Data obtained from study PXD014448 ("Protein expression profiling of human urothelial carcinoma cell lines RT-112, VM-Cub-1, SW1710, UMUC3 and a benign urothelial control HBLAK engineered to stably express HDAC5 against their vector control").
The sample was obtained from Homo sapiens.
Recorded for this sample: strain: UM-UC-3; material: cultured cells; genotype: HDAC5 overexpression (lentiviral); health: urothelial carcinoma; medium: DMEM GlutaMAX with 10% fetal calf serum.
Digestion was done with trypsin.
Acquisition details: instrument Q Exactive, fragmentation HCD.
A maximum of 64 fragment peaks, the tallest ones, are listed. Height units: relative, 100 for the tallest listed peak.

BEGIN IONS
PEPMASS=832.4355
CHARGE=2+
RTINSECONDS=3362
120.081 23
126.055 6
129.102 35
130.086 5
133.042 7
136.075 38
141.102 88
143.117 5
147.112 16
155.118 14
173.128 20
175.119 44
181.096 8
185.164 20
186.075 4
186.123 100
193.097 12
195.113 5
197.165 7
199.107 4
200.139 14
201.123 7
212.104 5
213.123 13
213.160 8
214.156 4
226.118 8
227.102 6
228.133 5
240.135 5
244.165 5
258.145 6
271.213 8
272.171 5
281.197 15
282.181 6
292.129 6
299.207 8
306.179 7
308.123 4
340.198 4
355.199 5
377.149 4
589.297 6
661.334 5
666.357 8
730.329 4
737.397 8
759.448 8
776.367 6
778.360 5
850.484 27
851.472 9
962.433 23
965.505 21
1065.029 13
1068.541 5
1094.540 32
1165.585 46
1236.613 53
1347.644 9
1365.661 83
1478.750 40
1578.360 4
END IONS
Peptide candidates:
1. [Carbamidomethyl]-KLEAAEDIAYQLSR (moderate, 70%)
2. K[Carbamidomethyl]LEAAEDIAYQLSR (very low, 20%)
Precursor neutral mass: 1662.856 Da
Peak identities for the leading candidate:
175.119 → y1
666.357 → y5
737.397 → y6
850.484 → y7
965.505 → y8
1094.540 → y9
1165.585 → y10
1236.613 → y11
1365.661 → y12
1478.750 → y13
186.123 → b1
299.207 → b2
1347.644 → y12-H2O
281.197 → b2-H2O
282.181 → b2-NH3
271.213 → a2
173.128 → int(LS-CO)
201.123 → int(LS)
292.129 → int(YQ)
136.075 → Imm-Y